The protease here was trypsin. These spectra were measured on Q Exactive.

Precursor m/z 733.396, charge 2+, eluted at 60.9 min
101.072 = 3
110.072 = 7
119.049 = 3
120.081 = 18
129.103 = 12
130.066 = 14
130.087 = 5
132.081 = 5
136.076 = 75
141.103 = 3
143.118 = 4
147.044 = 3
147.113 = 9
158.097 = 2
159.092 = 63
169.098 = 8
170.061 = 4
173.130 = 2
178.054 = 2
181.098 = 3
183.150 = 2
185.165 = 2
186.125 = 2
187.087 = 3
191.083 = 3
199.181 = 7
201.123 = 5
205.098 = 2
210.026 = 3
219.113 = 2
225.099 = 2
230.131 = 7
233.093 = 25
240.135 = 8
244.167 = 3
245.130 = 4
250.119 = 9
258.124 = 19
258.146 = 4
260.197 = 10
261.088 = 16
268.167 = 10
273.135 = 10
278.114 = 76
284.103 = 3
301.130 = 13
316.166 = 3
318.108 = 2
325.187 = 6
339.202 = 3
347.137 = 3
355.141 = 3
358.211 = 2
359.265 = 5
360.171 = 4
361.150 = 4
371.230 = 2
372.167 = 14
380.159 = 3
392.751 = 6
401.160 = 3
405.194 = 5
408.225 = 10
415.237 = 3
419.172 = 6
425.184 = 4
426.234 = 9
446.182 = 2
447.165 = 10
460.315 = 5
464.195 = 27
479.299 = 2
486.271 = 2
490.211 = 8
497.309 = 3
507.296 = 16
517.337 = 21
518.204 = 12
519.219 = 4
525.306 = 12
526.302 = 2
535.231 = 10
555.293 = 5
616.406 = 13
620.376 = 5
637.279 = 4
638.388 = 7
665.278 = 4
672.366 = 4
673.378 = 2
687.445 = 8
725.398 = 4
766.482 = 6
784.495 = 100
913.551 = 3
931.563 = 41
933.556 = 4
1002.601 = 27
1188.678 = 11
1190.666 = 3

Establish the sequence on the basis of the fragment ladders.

At charge 2+, a precursor m/z of 733.396 gives a neutral mass of 1464.777 Da.

Take water plus a proton (19.018) as the start and read the y series from the C-terminus:
y1 147.113: +128.095 = K
y2 260.197: +113.084 = L/I
y3 359.265: +99.068 = V
y4 460.315: +101.050 = T
y5 517.337: +57.022 = G
y6 616.406: +99.069 = V
y7 687.445: +71.039 = A
y8 784.495: +97.050 = P
y9 931.563: +147.068 = F
y10 1002.601: +71.038 = A
y11 1188.678: +186.077 = W
Remaining mass between the last y ion and MH+: 277.11 = a mass that would fit N + Y

b series from the N-terminal end, starting value H+ (1.007):
b2 278.114: +277.107 = a mass that would fit N + Y
b3 464.195: +186.081 = W
b4 535.231: +71.036 = A

Combined: <277.107>WAFPAVGTVLK. These steps give only the mass of each gap. I and L are not distinguished.

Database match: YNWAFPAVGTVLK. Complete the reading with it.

277.107 Da is YN, whose residues add up to 277.106.
The whole peptide comes to 1464.777 Da, against 1464.777 measured.

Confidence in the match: high, 99%
Fragment assignments: 147.113: y(1) +K, 260.197: y(2) +L, 359.265: y(3) +V, 460.315: y(4) +T, 517.337: y(5) +G, 616.406: y(6) +V, 687.445: y(7) +A, 784.495: y(8) +P, 392.751: y(8)++, 931.563: y(9) +F, 1002.601: y(10) +A, 1188.678: y(11) +W, 278.114: b(2) +YN, 464.195: b(3) +W, 535.231: b(4) +A, 129.103: y(1)-H2O, 130.087: y(1)-NH3, 766.482: y(8)-H2O, 913.551: y(9)-H2O, 261.088: b(2)-NH3, 446.182: b(3)-H2O, 447.165: b(3)-NH3, 518.204: b(4)-NH3, 665.278: b(5)-NH3, 250.119: a(2), 141.103: int. PA-CO, 169.098: int. PA, 173.130: int. TV-CO, 201.123: int. TV, 219.113: int. AF, 230.131: int. WA-CO, 240.135: int. VGT-H2O, 245.130: int. FP, 258.124: int. WA, 258.146: int. VGT, 268.167: int. PAV, 273.135: int. NW-CO, 301.130: int. NW, 316.166: int. AFP, 325.187: int. PAVG, 371.230: int. GTVL, 372.167: int. NWA, 405.194: int. WAF, 415.237: int. FPAV, 426.234: int. PAVGT, 525.306: int. PAVGTV, 120.081: immonium F, 136.076: immonium Y, 159.092: immonium W